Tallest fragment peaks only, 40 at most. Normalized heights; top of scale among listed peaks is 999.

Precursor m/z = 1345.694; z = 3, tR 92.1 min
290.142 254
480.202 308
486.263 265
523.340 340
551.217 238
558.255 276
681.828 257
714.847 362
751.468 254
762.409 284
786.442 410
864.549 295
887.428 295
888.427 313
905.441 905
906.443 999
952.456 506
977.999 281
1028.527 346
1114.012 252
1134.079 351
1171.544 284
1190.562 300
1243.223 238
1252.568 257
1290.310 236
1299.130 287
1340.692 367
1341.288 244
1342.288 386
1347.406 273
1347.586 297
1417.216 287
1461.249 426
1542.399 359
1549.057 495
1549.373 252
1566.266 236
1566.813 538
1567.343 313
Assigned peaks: {"906.443": "b9 iso1", "905.441": "b9", "888.427": "b9-NH3", "1190.562": "y23(2+)", "887.428": "b9-H2O", "1417.216": "y27(2+)", "558.255": "b6", "1566.266": "b31-H2O(2+)"}
Proposed peptide: LQGGSDFSIPLSIQLVNPDTPAHAYGLNAGDQVISINGR
Estimated confidence: 60%
Precursor neutral mass: 4034.060 Da

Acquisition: The sample under study is from Adineta vaga. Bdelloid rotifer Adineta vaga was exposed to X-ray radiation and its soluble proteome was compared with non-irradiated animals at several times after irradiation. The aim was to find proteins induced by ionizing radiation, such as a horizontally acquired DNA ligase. The sample: material: whole animal soluble protein extract. Proteolysis was carried out with trypsin. Note that the instrument was timsTOF Pro.